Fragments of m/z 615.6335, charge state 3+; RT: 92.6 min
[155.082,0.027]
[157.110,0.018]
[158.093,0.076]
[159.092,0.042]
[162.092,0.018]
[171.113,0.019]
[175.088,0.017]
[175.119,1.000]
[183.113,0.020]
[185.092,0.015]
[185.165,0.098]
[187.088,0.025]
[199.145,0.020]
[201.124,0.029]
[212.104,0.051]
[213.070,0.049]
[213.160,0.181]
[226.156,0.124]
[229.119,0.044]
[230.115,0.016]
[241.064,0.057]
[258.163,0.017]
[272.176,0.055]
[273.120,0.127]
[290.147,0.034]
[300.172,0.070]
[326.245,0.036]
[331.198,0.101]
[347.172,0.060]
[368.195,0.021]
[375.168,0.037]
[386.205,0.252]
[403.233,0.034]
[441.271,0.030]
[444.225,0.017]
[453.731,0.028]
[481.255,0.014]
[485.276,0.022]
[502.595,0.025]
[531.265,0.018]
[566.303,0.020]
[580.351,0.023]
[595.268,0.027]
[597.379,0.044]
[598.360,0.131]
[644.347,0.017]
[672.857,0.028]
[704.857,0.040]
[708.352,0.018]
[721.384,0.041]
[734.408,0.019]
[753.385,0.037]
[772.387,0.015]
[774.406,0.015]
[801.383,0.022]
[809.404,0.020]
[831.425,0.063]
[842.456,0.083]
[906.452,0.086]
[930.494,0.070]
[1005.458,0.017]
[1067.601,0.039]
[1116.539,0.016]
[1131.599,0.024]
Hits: {"C[Pyro-carbamidomethyl]PVPGGYPKPTISWM[Oxidation]R": "45%", "C[Pyro-carbamidomethyl]PVPGGYPKPTISW[Oxidation]MR": "25%"}
The site of the modification is ambiguous.
Annotation (best match):
[155.082,0.027] none
[157.110,0.018] y_1-H2O
[158.093,0.076] y_1-NH3
[159.092,0.042] W immonium
[162.092,0.018] none
[171.113,0.019] none
[175.088,0.017] none
[175.119,1.000] y_1
[183.113,0.020] none
[185.092,0.015] none
[185.165,0.098] none
[187.088,0.025] none
[199.145,0.020] none
[201.124,0.029] none
[212.104,0.051] int PGG
[213.070,0.049] a_2
[213.160,0.181] none
[226.156,0.124] none
[229.119,0.044] none
[230.115,0.016] none
[241.064,0.057] b_2
[258.163,0.017] none
[272.176,0.055] none
[273.120,0.127] none
[290.147,0.034] none
[300.172,0.070] none
[326.245,0.036] none
[331.198,0.101] none
[347.172,0.060] none
[368.195,0.021] none
[375.168,0.037] int PGGY
[386.205,0.252] none
[403.233,0.034] none
[441.271,0.030] none
[444.225,0.017] none
[453.731,0.028] y_7(2+)
[481.255,0.014] none
[485.276,0.022] none
[502.595,0.025] y_13(3+)
[531.265,0.018] y_4-CH4SO
[566.303,0.020] y_9(2+)
[580.351,0.023] none
[595.268,0.027] y_4
[597.379,0.044] none
[598.360,0.131] none
[644.347,0.017] none
[672.857,0.028] y_12-CH4SO(2+)
[704.857,0.040] y_12(2+)
[708.352,0.018] y_5
[721.384,0.041] y_13-CH4SO(2+)
[734.408,0.019] none
[753.385,0.037] y_13(2+)
[772.387,0.015] none
[774.406,0.015] none
[801.383,0.022] none
[809.404,0.020] y_6
[831.425,0.063] none
[842.456,0.083] y_7-CH4SO
[906.452,0.086] y_7
[930.494,0.070] none
[1005.458,0.017] none
[1067.601,0.039] y_9-CH4SO
[1116.539,0.016] none
[1131.599,0.024] y_9

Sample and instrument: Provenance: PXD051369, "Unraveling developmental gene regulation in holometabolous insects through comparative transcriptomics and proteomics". Source species: Bombyx mori. Sample conditions: material: whole animal; time: pupa, day 3 post-pupation; stage: pupa. The protein sample was treated with trypsin for digestion. Instrument = Orbitrap Exploris 480; fragmentation = HCD.